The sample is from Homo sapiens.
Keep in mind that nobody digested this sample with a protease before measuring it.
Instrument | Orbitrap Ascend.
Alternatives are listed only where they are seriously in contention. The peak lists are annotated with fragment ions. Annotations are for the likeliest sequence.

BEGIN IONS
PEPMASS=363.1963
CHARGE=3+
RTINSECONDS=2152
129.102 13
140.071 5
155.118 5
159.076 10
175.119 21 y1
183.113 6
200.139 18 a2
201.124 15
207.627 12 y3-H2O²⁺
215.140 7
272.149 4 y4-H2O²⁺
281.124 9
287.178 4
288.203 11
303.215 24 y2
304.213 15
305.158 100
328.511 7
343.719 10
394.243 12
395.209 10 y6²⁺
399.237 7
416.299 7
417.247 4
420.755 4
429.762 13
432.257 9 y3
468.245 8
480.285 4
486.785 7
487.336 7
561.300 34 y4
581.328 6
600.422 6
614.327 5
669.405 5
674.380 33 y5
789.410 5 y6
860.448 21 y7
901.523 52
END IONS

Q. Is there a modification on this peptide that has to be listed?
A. Modifications to report: none.

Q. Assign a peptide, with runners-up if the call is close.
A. NIADIEEKR
Est. probability: 0.99

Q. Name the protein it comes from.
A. Neutrophil cytosol factor 4 (NCF4, Q15080), residues 25 to 33.